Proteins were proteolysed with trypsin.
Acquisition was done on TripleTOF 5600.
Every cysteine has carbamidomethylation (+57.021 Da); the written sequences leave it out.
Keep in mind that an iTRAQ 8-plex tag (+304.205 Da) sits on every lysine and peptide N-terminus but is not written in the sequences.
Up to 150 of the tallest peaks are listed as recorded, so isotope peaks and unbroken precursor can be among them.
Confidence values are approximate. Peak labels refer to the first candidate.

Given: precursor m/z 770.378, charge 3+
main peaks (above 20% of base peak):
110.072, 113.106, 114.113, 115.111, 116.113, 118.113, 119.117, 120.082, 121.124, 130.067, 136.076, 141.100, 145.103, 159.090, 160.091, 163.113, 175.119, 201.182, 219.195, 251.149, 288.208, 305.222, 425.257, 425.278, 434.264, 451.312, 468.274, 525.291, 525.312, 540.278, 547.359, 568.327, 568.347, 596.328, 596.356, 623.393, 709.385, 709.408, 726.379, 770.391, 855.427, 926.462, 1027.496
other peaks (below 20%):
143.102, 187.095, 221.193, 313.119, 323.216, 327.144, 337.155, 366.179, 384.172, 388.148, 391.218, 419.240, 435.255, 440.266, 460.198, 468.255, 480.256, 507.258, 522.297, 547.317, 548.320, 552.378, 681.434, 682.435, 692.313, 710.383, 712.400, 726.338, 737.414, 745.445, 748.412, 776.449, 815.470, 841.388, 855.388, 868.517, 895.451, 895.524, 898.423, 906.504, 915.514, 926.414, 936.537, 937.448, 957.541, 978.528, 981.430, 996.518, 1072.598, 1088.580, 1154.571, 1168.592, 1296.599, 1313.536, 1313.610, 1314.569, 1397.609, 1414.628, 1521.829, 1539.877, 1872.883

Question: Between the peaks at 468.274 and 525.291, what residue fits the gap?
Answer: The residue mass of glycine (G) is 57.021, which matches the gap of 57.017.

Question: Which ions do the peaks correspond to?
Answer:
110.072 H immonium
113.106 reporter
114.113 reporter
115.111 reporter
116.113 reporter
118.113 reporter
119.117 reporter
136.076 Y immonium
159.090 W immonium
175.119 y1
251.149 internal HL
288.208 y2
366.179 internal DHL
388.148 internal TGDN
425.257 y3
468.274 b1
525.291 b2
540.278 y4
568.347 a3
596.328 b3
709.408 b4
726.379 y5
855.427 y6
926.462 y7
978.528 b6-H2O
1027.496 y8
1168.592 b8
1313.610 y11
1397.609 y12-NH3
1414.628 y12

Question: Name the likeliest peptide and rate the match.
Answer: YGAIWTGDNTAEWDHLR (confidence 99%)

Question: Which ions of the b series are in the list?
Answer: b1, b2, b3, b4 and b8.

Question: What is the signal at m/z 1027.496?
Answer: At m/z 1027.496: y8, corresponding to the last 8 residues (TAEWDHLR), charge 1+.

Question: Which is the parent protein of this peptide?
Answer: Probable glucan 1,3-alpha-glucosidase (Ahy_B08g089200, A0A444XX03), residues 587 to 603 (shared; other genes: 2).

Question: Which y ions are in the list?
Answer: y1, y2, y3, y4, y5, y6, y7, y8, y11 and y12.